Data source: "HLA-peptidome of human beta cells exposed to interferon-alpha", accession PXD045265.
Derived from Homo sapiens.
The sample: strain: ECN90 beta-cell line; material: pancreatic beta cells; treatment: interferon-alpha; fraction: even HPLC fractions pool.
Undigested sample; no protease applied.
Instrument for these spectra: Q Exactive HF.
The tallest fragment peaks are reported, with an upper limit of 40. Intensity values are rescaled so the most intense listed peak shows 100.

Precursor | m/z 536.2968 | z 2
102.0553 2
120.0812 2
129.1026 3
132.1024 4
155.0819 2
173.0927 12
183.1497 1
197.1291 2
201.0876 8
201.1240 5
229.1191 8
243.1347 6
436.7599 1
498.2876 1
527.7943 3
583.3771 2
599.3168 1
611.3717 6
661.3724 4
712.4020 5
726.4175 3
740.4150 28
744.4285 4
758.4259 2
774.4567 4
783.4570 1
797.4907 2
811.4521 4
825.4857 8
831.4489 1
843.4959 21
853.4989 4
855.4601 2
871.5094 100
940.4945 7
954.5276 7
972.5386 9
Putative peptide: AEPIRMLEI - very strong
Mods: none | Theoretical neutral mass: 1070.5794 Da | Mass error: -0.3 ppm | Intensity explained: 67% | Bonds covered: 5 of 8 | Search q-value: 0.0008 | Protein match: Meiotic recombination protein REC8 homolog (REC8, O95072) | Organism: Homo sapiens | Measured neutral mass: 1070.579 Da
Assigned peaks: y7 (871.51), internal PIRMLE (740.42), a2 (173.09), b2 (201.09), b8 (940.49), internal PIRML (611.37), y2-H2O (243.13), y5 (661.37), y1 (132.10), y7-H2O (853.50), b7 (811.45), y6 (774.46), imm. E (102.06), a7 (783.46), internal PIRM (498.29)